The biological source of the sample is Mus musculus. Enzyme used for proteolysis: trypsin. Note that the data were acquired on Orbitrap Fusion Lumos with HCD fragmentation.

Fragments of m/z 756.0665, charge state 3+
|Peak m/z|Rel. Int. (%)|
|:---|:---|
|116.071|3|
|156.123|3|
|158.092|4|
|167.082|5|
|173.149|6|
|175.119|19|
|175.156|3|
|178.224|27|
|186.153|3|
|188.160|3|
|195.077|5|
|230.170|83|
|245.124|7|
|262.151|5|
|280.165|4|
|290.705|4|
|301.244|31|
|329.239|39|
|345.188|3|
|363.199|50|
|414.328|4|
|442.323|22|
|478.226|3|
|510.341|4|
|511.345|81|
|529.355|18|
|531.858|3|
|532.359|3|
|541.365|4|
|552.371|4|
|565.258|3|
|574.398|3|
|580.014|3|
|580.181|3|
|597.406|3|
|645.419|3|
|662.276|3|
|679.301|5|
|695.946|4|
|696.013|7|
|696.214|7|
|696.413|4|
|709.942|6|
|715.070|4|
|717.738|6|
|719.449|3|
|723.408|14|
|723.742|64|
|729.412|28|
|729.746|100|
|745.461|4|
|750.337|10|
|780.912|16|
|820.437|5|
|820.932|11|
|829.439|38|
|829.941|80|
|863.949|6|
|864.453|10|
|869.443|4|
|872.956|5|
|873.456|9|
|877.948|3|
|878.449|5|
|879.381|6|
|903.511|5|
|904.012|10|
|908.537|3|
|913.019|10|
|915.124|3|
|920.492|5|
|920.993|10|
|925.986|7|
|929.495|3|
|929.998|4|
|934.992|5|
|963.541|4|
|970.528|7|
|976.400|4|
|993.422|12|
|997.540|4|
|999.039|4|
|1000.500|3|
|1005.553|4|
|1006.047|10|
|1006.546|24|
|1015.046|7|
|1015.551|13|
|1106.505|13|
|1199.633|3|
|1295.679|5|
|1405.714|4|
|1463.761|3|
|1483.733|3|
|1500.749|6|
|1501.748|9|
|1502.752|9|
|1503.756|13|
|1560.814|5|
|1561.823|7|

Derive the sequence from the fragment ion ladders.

The precursor ion (m/z 756.0665, charge 3+) has a neutral mass of 2265.178 Da.

Reading from the C-terminal end, the y series starts at water plus a proton (19.018):
y1 175.119: +156.101 = R
y2 262.151: +87.032 = S
y3 363.199: +101.048 = T
y4 478.226: +115.027 = D
y5 565.258: +87.032 = S
y6 679.301: +114.043 = N
y7 750.337: +71.036 = A
y8 879.381: +129.044 = E
y9 993.422: +114.041 = N
y10 1106.505: +113.083 = L/I
y11 1463.761: +357.256 = K(+229.16)
y12 1560.814: +97.053 = P
Taking the last y ion from MH+ leaves 705.37 = a gap (residues unknown)

The b-ion series, read from the N-terminus, with a start of 1.007 (one proton):
b1 329.239: +328.232 = V with the terminal +229.16
b2 442.323: +113.084 = L/I

The complement of y 1560.814 lies 264.06 from b 442.323: a gap (residues unknown)

So far the sequence reads [TMT6plex]-VL(264.06 Da)PK[TMT6plex]LNEANSDTSR, with masses in place of the unread parts. I and L are not distinguished.

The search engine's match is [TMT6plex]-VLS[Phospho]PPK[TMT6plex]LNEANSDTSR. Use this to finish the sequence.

S[Phospho]P accounts for the 264.06 gap (calc. 264.051).
The peptide's calculated mass is 2265.177 Da.

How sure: 0.99
Peak labels: y1 at 175.119, y2 at 262.151, y3 at 363.199, y4 at 478.226, y5 at 565.258, y6 at 679.301, y7 at 750.337, y8 at 879.381, y9 at 993.422, y10 at 1106.505, y11 at 1463.761, y12 at 1560.814, y12^2 at 780.912, y13^2 at 829.439, b1 at 329.239, b2 at 442.323, y1-17 at 158.092, y2-17 at 245.124, y3-18 at 345.188, y6-17 at 662.276, y9-17 at 976.400, y13-18^2 at 820.437, y13-17^2 at 820.932, y14-98^2 at 863.949, y15-98^2 at 920.492, b3-98 at 511.345, b6-98^2 at 531.858, b8-98^2 at 645.419, b9-98^2 at 709.942, b10-98^2 at 745.461, b13-98^2 at 903.511, a1 at 301.244, a2 at 414.328, precursor-98^3 at 723.408, internal PPK[TMT6plex] at 552.371, internal PPK[TMT6plex]LNE at 908.537, tag ion at 230.170, b6-98^2+i at 532.359, y14-98^2+i at 864.453, b13-98^2+i at 904.012, y15-98^2+i at 920.993, y12+i at 1561.823